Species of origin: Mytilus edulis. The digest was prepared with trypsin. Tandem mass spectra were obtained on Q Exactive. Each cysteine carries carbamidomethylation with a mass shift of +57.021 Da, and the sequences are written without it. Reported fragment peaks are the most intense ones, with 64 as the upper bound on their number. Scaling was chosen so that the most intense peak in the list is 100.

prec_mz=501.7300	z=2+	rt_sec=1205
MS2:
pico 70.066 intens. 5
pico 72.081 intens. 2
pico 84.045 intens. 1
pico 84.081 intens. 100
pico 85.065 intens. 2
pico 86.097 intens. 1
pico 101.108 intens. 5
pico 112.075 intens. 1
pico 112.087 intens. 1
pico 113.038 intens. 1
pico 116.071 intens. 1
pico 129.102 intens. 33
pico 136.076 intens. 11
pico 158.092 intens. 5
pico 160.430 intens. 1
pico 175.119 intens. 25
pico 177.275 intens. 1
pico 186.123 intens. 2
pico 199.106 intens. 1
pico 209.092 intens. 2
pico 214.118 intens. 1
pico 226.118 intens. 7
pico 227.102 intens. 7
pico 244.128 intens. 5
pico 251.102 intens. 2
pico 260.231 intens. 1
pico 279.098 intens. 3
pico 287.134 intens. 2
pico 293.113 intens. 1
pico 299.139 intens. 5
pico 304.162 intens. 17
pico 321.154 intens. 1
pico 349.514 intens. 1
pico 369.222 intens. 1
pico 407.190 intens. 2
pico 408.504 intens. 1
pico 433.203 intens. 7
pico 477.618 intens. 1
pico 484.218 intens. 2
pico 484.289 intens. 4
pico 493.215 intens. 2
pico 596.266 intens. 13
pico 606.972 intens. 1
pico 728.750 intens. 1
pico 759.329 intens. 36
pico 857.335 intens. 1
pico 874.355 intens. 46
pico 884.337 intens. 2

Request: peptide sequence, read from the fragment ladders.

The precursor's neutral mass is 1001.445 Da, given m/z 501.7300 and charge 2+.

The y series goes from the C-terminus, and its starting value is water plus a proton (19.018):
y1 175.119: +156.101 = R
y2 304.162: +129.043 = E
y3 433.203: +129.041 = E
y4 596.266: +163.063 = Y
y5 759.329: +163.063 = Y
y6 874.355: +115.026 = D
MH+ exceeds the last y ion by 128.10, corresponding to K

b series, read from the N-terminus, beginning at a proton (1.007):
b2 244.128: +243.121 = a gap that could be D + K, or G + W, or R + S
b3 407.190: +163.062 = Y

Assigned peptide KDYYEER, theoretical mass 1001.445 Da.

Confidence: 99%
Labelled peaks:
- 84.045: immonium E-H2O
- 84.081: immonium K-NH3
- 101.108: a1
- 112.087: immonium R-NH3
- 136.076: immonium Y
- 158.092: y1-NH3
- 175.119: y1
- 226.118: b2-H2O
- 227.102: b2-NH3
- 244.128: b2
- 251.102: int. DY-CO
- 279.098: int. DY
- 287.134: y2-NH3
- 293.113: int. YE
- 304.162: y2
- 407.190: b3
- 433.203: y3
- 493.215: precursor-NH3++
- 596.266: y4
- 759.329: y5
- 857.335: y6-NH3
- 874.355: y6